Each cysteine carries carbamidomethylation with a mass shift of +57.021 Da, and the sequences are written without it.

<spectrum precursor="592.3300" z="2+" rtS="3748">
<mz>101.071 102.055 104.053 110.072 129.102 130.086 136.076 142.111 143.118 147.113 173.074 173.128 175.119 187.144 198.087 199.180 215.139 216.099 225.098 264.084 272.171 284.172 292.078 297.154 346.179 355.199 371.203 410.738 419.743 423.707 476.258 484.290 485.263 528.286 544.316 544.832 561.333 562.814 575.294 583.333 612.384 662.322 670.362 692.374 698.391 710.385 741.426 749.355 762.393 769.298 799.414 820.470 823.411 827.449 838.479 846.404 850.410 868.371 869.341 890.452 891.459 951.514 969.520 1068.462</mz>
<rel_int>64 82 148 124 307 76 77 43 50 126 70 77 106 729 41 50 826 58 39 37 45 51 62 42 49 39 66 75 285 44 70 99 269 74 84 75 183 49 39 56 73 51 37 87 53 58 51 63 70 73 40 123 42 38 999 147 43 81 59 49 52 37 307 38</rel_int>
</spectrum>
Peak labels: 147.113 -> y1 +K | 284.172 -> y2 +H | 371.203 -> y3 +S | 484.290 -> y4 +L | 612.384 -> y5 +K | 741.426 -> y6 +E | 838.479 -> y7 +P | 419.743 -> y7^2+ | 969.520 -> y8 +M | 485.263 -> y8^2+ | 215.139 -> b2 +TL | 346.179 -> b3 +M | 129.102 -> y1-H2O | 130.086 -> y1-NH3 | 820.470 -> y7-H2O | 410.738 -> y7-H2O^2+ | 951.514 -> y8-H2O | 476.258 -> y8-H2O^2+ | 187.144 -> a2 | 225.098 -> internal SH | 355.199 -> internal PEK | 692.374 -> internal PEKLSH | 102.055 -> Imm-E | 104.053 -> Imm-M | 110.072 -> Imm-H
Sequences that fit:
1. TLMPEKLSHK	confident, 99%
Molecular formula: C52H90N14O15S
Calculated monoisotopic mass: 1182.6431 Da
Precursor error: +2.0 ppm
Backbone bonds with an ion: 8 of 9
Observed mass: 1182.645 Da

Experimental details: The sample was prepared from Homo sapiens. Experimental condition: strain: HCC1937; material: cells; extract: HLA class I bound peptides (immunoprecipitation); method: Q Exactive. MS2 fragmentation method: HCD.